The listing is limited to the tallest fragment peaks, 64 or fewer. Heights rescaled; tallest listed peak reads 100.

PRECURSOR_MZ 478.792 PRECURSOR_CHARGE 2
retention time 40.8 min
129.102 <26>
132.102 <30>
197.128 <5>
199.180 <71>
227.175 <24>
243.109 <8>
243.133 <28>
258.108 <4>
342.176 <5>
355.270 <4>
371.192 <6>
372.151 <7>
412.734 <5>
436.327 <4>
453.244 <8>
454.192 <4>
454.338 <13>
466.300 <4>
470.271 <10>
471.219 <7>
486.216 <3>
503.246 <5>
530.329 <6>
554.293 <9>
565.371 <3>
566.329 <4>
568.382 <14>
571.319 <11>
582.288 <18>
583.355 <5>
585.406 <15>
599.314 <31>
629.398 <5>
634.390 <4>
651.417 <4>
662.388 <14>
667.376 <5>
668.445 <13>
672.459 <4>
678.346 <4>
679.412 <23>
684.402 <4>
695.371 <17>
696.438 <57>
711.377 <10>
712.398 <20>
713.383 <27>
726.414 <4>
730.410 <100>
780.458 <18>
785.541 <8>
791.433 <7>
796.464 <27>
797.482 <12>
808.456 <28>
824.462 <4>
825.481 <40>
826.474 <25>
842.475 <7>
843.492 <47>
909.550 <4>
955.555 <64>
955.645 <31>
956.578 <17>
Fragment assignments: 132.102 (y1); 503.246 (y4); 730.410 (y6); 843.492 (y7); 227.175 (b2); 355.270 (b3); 454.338 (b4); 568.382 (b5); 696.438 (b6); 825.481 (b7); 243.133 (y2-H2O); 371.192 (y3-H2O); 486.216 (y4-NH3); 712.398 (y6-H2O); 713.383 (y6-NH3); 826.474 (y7-NH3); 436.327 (b4-H2O); 679.412 (b6-NH3); 808.456 (b7-NH3); 199.180 (a2); 668.445 (a6); 797.482 (a7); 956.578 (precursor); 243.109 (int(NQ)); 258.108 (int(QE)); 342.176 (int(VNQ)); 372.151 (int(NQE)); 470.271 (int(KVNQ)); 471.219 (int(VNQE))
Rank 1: LLKVNQEL
Chance of being right: 99%
Could also be: none in contention
Mods: none
Chemical formula: C43H77N11O13
Theoretical neutral mass: 955.5702 Da
Explained intensity: 62%
Bonds covered: 7 of 7
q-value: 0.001
Protein's organism: Homo sapiens

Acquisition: Sample origin: Homo sapiens. Sample conditions: strain: C8166; material: T cell line cells; treatment: uninfected; extract: HLA class I-bound peptides (W6/32 immunoprecipitation). Measurement was carried out with no protease digestion. These spectra were measured on Orbitrap Fusion Lumos.